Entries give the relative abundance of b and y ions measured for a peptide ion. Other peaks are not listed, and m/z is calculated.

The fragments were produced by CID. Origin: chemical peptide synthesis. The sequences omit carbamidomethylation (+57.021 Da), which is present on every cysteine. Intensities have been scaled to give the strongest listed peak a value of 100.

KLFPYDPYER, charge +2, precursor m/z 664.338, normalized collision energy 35
242.186  4 <b2+>
304.162  1 <y2+>
340.156  1 <y5++>
389.255  18 <b3+>
421.688  1 <y6++>
431.229  1 <b7++>
467.225  1 <y3+>
470.214  16 <y7++>
486.307  1 <b4+>
543.748  36 <y8++>
564.278  90 <y4+>
577.282  1 <b9++>
600.290  1 <y9++>
649.371  2 <b5+>
679.305  5 <y5+>
764.398  55 <b6+>
842.368  8 <y6+>
861.451  1 <b7+>
939.421  100 <y7+>
1024.514  1 <b8+>
1086.489  36 <y8+>
1153.556  6 <b9+>
1199.573  17 <y9+>

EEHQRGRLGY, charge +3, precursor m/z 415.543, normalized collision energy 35
182.081  5 <y1+>
239.103  2 <y2+>
259.092  6 <b2+>
340.659  3 <b5++>
352.187  2 <y3+>
361.209  26 <y6++>
396.151  11 <b3+>
425.238  100 <y7++>
447.220  2 <b7++>
493.768  65 <y8++>
503.762  1 <b8++>
508.288  1 <y4+>
524.210  2 <b4+>
532.273  19 <b9++>
558.289  9 <y9++>
565.309  6 <y5+>
721.410  1 <y6+>

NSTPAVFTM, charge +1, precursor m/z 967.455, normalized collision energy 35
303.130  1 <b3+>
398.174  1 <y3+>
400.183  1 <b4+>
471.220  3 <b5+>
497.243  1 <y4+>
568.280  3 <y5+>
570.288  18 <b6+>
665.333  100 <y6+>
717.357  17 <b7+>
766.380  13 <y7+>
818.404  13 <b8+>
853.412  1 <y8+>

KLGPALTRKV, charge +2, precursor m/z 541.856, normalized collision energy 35
234.152  1 <b5++>
242.186  10 <b2+>
246.181  6 <y2+>
299.208  6 <b3+>
308.711  1 <y5++>
341.218  1 <b7++>
344.229  2 <y6++>
392.756  19 <y7++>
396.261  2 <b4+>
402.282  5 <y3+>
419.269  6 <b8++>
421.266  56 <y8++>
467.298  3 <b5+>
477.808  64 <y9++>
483.316  100 <b9++>
503.330  16 <y4+>
580.382  4 <b6+>
616.414  11 <y5+>
681.429  1 <b7+>
687.451  6 <y6+>
784.504  29 <y7+>
837.531  9 <b8+>
841.525  90 <y8+>
954.609  28 <y9+>
965.625  2 <b9+>

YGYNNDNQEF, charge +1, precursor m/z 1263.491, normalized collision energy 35
384.155  2 <b3+>
423.187  3 <y3+>
498.198  5 <b4+>
537.230  4 <y4+>
612.241  13 <b5+>
652.257  2 <y5+>
727.268  55 <b6+>
766.300  16 <y6+>
841.311  25 <b7+>
880.343  22 <y7+>
969.370  52 <b8+>
1043.406  24 <y8+>
1098.412  100 <b9+>
1100.428  6 <y9+>

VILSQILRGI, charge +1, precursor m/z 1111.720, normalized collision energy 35
326.244  2 <b3+>
345.224  2 <y3+>
413.276  2 <b4+>
458.309  3 <y4+>
541.334  17 <b5+>
571.393  3 <y5+>
654.419  22 <b6+>
699.451  6 <y6+>
767.503  7 <b7+>
786.483  7 <y7+>
899.567  5 <y8+>
923.604  100 <b8+>
980.625  18 <b9+>
1012.651  1 <y9+>

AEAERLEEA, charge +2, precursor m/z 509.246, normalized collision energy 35
201.087  34 <b2+>
219.098  9 <y2+>
272.124  3 <b3+>
335.680  1 <b6++>
348.140  3 <y3+>
373.688  1 <y6++>
400.201  9 <b7++>
401.167  3 <b4+>
409.206  5 <y7++>
461.224  3 <y4+>
464.722  100 <b8++>
473.727  3 <y8++>
557.268  5 <b5+>
617.325  6 <y5+>
670.352  11 <b6+>
746.368  7 <y6+>
799.394  45 <b7+>
817.405  40 <y7+>
928.437  3 <b8+>
946.448  1 <y8+>

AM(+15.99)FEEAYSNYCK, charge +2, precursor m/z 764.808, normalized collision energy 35
219.080  3 <b2+>
307.143  17 <y2+>
366.148  13 <b3+>
453.195  1 <y7++>
470.207  21 <y3+>
495.191  18 <b4+>
517.716  1 <y8++>
582.237  1 <y9++>
584.250  33 <y4+>
624.233  21 <b5+>
655.772  9 <y10++>
671.282  100 <y5+>
695.271  40 <b6+>
729.289  7 <y11++>
834.345  85 <y6+>
858.334  55 <b7+>
905.382  63 <y7+>
945.366  12 <b8+>
1034.425  57 <y8+>
1059.409  9 <b9+>
1163.467  29 <y9+>
1222.472  17 <b10+>
1310.536  79 <y10+>
1382.503  12 <b11+>

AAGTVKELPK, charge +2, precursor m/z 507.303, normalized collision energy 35
147.113  2 <y1+>
200.103  2 <b3+>
244.166  36 <y2+>
301.151  5 <b4+>
329.182  1 <b7++>
357.231  29 <y6++>
357.250  29 <y3+>
400.219  5 <b5+>
407.755  12 <y7++>
434.250  3 <b9++>
436.266  100 <y8++>
471.785  43 <y9++>
486.292  13 <y4+>
528.314  3 <b6+>
614.387  36 <y5+>
657.357  28 <b7+>
713.456  32 <y6+>
770.441  75 <b8+>
814.503  8 <y7+>
867.493  8 <b9+>
871.525  31 <y8+>
942.562  1 <y9+>

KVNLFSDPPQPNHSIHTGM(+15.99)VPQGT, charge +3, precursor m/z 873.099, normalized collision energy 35
305.146  1 <y3+>
342.214  1 <b3+>
345.203  1 <b6++>
402.198  12 <y4+>
451.243  1 <b8++>
455.298  1 <b4+>
472.219  1 <y9++>
501.267  2 <y5+>
572.277  1 <y11++>
602.366  2 <b5+>
612.325  1 <b11++>
640.806  3 <y12++>
648.302  2 <y6+>
669.346  2 <b12++>
689.398  2 <b6+>
697.828  3 <y13++>
705.324  4 <y7+>
737.875  4 <b13++>
746.354  6 <y14++>
781.392  3 <b14++>
804.425  100 <b7+>
806.371  10 <y8+>
810.383  7 <y15++>
837.934  10 <b15++>
858.910  12 <y16++>
901.478  3 <b8+>
906.463  9 <b16++>
907.436  95 <y17++>
943.430  4 <y9+>
964.950  3 <y18++>
985.498  3 <b18++>
998.531  2 <b9+>
1008.466  3 <y19++>
1056.514  2 <y10+>
1059.015  5 <b19++>
1108.549  41 <b20++>
1126.589  7 <b10+>
1138.542  1 <y21++>
1143.546  2 <y11+>
1195.563  5 <y22++>
1221.105  2 <b22++>
1223.642  1 <b11+>
1245.098  4 <y23++>
1249.616  2 <b23++>
1280.605  1 <y12+>
1337.685  1 <b12+>
1394.648  1 <y13+>
1474.744  1 <b13+>
1491.701  1 <y14+>
1619.760  1 <y15+>
1674.860  1 <b15+>
1813.865  1 <y17+>
1928.892  1 <y18+>

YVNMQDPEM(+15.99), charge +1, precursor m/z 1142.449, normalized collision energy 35
377.182  9 <b3+>
392.149  49 <y3+>
507.176  37 <y4+>
508.222  8 <b4+>
635.234  15 <y5+>
636.281  14 <b5+>
751.308  100 <b6+>
766.275  11 <y6+>
848.361  2 <b7+>
880.318  31 <y7+>
977.403  39 <b8+>
979.386  1 <y8+>

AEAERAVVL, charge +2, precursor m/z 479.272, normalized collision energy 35
201.087  12 <b2+>
231.170  50 <y2+>
272.124  2 <b3+>
279.138  1 <b5++>
279.192  1 <y5++>
314.656  1 <b6++>
330.239  3 <y3+>
364.190  13 <b7++>
379.232  5 <y7++>
401.167  4 <b4+>
401.276  4 <y4+>
413.725  52 <b8++>
443.753  2 <y8++>
557.268  7 <b5+>
557.377  7 <y5+>
628.305  4 <b6+>
686.420  4 <y6+>
727.373  100 <b7+>
757.457  27 <y7+>
826.442  31 <b8+>
886.499  1 <y8+>

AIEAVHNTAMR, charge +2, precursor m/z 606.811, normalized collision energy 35
175.119  1 <y1+>
185.128  5 <b2+>
296.647  3 <y5++>
306.159  6 <y2+>
311.171  1 <b6++>
314.171  10 <b3+>
365.177  15 <y6++>
368.193  1 <b7++>
377.197  6 <y3+>
385.208  22 <b4+>
414.711  8 <y7++>
418.717  3 <b8++>
450.229  20 <y8++>
454.235  1 <b9++>
478.244  13 <y4+>
484.277  15 <b5+>
514.751  45 <y9++>
519.755  3 <b10++>
571.293  26 <y10++>
592.287  52 <y5+>
621.336  11 <b6+>
729.346  100 <y6+>
735.378  9 <b7+>
828.414  29 <y7+>
899.452  20 <y8+>
907.463  3 <b9+>
1028.494  16 <y9+>
1038.504  5 <b10+>